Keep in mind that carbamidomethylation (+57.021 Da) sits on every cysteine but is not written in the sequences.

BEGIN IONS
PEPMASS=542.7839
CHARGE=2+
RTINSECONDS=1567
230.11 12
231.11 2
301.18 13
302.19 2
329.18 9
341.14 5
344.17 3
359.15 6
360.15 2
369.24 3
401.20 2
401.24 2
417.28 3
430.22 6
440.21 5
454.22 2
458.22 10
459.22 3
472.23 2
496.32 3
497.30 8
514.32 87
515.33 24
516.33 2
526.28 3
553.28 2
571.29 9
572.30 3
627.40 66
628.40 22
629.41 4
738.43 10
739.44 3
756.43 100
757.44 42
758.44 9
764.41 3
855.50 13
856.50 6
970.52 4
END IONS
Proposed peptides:
- GGDVELPREL, probability 99%
Calculated monoisotopic mass: 1083.5560 Da
Mass error: -2.6 ppm
Explained intensity: 89%
From protein: Complexin-3 (CPLX3, Q8WVH0)
Location: 96-105
Neutral mass: 1083.553 Da
Termini: one end was not made by the enzyme
Stretches of unproven order: R8-L10
Fragment assignments:
230.11,b3
301.18,a4
329.18,b4
417.28,y3
430.22,a5
440.21,b5-H2O
458.22,b5
459.22,b5 13C
496.32,y4-H2O
497.30,y4-NH3
514.32,y4
515.33,y4 13C
553.28,b6-H2O
571.29,b6
572.30,b6 13C
627.40,y5
628.40,y5 13C
738.43,y6-H2O
756.43,y6
757.44,y6 13C
855.50,y7
856.50,y7 13C
970.52,y8

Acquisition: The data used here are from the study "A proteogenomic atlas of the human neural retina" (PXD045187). The sample analysed here came from Homo sapiens. Proteogenomic atlas of the healthy human neural retina, combining long-read RNA sequencing, whole-genome sequencing and shotgun proteomics to find novel transcript and protein isoforms. Neural retina from three donors without visual impairment was digested with several proteases to maximise coverage and searched against a custom database of predicted novel open reading frames. Sample conditions: material: neural retina; clinical group: healthy (no visual impairment). The protease used was chymotrypsin. Measured on timsTOF Pro 2. Fragments were measured at unit resolution, so match them within 0.5 m/z.